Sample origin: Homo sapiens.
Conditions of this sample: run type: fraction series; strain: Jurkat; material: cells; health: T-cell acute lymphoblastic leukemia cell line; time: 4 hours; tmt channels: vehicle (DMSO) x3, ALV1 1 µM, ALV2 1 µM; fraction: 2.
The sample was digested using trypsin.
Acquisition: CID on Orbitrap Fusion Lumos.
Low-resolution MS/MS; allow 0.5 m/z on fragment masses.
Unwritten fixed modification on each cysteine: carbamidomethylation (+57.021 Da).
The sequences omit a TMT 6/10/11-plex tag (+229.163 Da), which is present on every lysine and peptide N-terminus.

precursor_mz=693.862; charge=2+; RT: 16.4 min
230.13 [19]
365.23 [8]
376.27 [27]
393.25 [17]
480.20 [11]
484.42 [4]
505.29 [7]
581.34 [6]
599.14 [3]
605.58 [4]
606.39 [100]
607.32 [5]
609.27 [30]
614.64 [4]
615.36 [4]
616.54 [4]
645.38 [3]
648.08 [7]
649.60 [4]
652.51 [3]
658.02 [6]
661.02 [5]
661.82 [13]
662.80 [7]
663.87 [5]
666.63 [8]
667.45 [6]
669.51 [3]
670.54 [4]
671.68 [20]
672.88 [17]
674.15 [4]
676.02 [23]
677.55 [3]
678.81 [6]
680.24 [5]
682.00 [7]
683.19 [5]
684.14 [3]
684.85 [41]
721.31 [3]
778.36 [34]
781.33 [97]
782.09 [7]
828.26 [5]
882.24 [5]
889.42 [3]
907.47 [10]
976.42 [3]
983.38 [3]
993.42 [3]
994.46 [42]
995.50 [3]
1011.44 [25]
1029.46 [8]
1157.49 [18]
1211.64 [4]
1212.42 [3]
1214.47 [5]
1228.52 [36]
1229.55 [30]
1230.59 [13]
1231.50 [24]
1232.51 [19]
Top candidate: YSEGDTEK
Conf.: 0.99
Other possibilities: -
Modifications: only the fixed ones; Elemental formula: C54[13C]8H97N11[15N]2O22; Calculated monoisotopic mass: 1385.7080 Da; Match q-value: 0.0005; Neutral mass: 1385.709 Da; Residues whose order the peaks leave open: none
Peak annotations:
- y1 +K, 376.27
- y2 +E, 505.29
- y3 +T, 606.39
- y4 +D, 721.31
- y5 +G, 778.36
- y6 +E, 907.47
- y7 +S, 994.46
- b1 +Y, 393.25
- b2 +S, 480.20
- b3 +E, 609.27
- b5 +GD, 781.33
- b7 +TE, 1011.44
- y6-H2O, 889.42
- y7-H2O, 976.42
- b7-H2O, 993.42
- a1, 365.23
- a3, 581.34
- prec-H2O++, 684.85
- y3 isotope, 607.32
- y7 isotope, 995.50